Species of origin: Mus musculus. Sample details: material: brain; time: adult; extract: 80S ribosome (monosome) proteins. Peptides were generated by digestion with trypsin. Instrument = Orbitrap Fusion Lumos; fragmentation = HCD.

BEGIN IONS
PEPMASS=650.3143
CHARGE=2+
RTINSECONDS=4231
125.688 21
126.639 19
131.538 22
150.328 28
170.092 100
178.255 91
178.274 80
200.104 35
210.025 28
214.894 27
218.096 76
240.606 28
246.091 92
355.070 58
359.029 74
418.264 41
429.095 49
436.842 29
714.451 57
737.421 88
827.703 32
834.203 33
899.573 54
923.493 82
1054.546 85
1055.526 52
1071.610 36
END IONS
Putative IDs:
#1 NMMWYGVLGTK (90%)
Modified residues: none | Formula: C59H90N14O15S2 | Protein match: Diacylglycerol kinase delta (Dgkd, E9PUQ8) | Organism: Mus musculus | Neutral mass: 1298.614 Da | Residues the ladder does not order: N1-M2, Y5-V7, L8-K11
Annotated peaks: b_2+ = 246.091, y_7+ = 737.421, y_9+ = 1054.546, y_8+ = 923.493, a_2+ = 218.096, y_4+ = 418.264